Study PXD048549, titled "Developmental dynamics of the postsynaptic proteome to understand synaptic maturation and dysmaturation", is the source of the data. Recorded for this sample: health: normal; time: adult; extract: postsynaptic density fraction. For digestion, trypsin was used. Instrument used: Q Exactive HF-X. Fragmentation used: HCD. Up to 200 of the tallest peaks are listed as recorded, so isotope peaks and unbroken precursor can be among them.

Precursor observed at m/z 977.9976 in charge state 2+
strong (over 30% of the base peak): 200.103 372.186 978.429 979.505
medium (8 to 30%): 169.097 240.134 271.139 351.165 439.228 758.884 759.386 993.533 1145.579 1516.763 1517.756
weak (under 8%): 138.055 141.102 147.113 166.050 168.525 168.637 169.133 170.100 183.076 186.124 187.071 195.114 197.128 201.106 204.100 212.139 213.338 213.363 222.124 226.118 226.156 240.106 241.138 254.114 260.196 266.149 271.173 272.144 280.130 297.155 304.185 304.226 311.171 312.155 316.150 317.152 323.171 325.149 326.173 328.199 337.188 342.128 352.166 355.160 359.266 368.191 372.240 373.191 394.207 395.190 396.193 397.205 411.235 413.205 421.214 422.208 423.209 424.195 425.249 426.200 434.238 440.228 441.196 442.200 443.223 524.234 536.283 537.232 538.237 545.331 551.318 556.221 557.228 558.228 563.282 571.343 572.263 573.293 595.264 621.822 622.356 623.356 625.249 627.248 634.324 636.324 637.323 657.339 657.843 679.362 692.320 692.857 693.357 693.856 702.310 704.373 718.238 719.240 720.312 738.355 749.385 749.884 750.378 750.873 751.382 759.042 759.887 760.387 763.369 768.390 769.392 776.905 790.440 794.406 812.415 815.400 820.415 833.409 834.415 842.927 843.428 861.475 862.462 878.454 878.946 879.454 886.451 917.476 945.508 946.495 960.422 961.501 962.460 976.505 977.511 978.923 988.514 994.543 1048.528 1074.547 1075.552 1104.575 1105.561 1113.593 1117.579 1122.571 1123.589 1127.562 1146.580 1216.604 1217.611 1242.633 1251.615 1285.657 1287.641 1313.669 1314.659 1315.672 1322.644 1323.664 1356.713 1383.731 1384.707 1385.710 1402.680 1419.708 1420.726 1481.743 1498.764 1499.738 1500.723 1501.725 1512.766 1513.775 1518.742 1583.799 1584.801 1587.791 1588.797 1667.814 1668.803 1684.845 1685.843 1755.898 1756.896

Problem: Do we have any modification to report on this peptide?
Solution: Nope.

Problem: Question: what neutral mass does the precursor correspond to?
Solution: Applying (m/z − 1.00728) × 2 yields 1953.981 Da.

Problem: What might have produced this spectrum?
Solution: AQAPAPPAEEPKPVEAPAAN
Probability: 99%

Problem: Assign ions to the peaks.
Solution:
  200.103 b2
  372.186 y4
  758.884 y15^2
  1516.763 y15
  240.134 APA internal
  271.139 b3
  759.386 y15^2 13C
  169.097 AP internal
  1517.756 y15 13C
  439.228 b5
  993.533 y10
  351.165 b4-NH3
  524.234 PPAEE internal
  1499.738 y15-NH3
  1419.708 y14
  443.223 y5
  297.155 QAP internal
  355.160 y4-NH3
  141.102 AP-CO internal
  750.378 y8-H2O
  368.191 b4
  1684.845 y17
  422.208 b5-NH3
  183.076 b2-NH3
  421.214 b5-H2O
  759.887 y15^2 13C2
  266.149 PAP internal
  395.190 PPAE internal
  204.100 y2
  622.356 PKPVEA internal
  768.390 y8
  1685.843 y17 13C
  994.543 y10 13C
  373.191 y4 13C
  1583.799 b16
  411.235 a5
  751.382 y8-H2O 13C
  878.454 y18^2
  842.927 y17^2
  843.428 y17^2 13C
  397.205 PVEA internal
  962.460 b10
  1402.680 y14-NH3
  1587.791 y16
  563.282 PAPPAE internal
  833.409 b9
  1122.571 y11
  1251.615 y12
  536.283 b6
  1584.801 b16 13C
  311.171 APAA internal
  254.114 b3-NH3
  337.188 APAP internal
  272.144 b3 13C
  440.228 b5 13C
  1322.644 y13
  201.106 b2 13C
  241.138 APA internal 13C
  634.324 b13-NH3^2
  1105.561 y11-NH3
  169.133 PV-CO internal
  226.156 PK internal
  195.114 PP internal
  197.128 PV internal
  352.166 b4-NH3 13C
  1668.803 y17-NH3 13C
  834.415 b9 13C
  1498.764 y15-H2O
  704.373 b8
  769.392 y8 13C
  815.400 b9-H2O
  1667.814 y17-NH3
  187.071 y2-NH3
  1588.797 y16 13C
  551.318 PKPVE internal
  170.100 AP internal 13C
  434.238 PAPPA internal
  396.193 PPAE internal 13C
  1104.575 y11-H2O
  1755.898 y18
  623.356 PKPVEA internal 13C
  426.200 y5-NH3
  572.263 y6
  1513.775 b15 13C
  1756.896 y18 13C
  1383.731 b14
  1512.766 b15
  760.387 y15^2 13C3
  794.406 y16^2

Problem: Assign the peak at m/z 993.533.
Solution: m/z 993.533 is due to y10, that is, the last 10 residues (PKPVEAPAAN), charge 1+.

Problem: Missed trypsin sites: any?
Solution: Missed cleavages: none.

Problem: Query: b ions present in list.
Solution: b2, b3, b4, b5, b6, b8, b9, b10, b14, b15 and b16.

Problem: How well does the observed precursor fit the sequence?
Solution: Expected m/z 977.9971; deviation +0.5 ppm.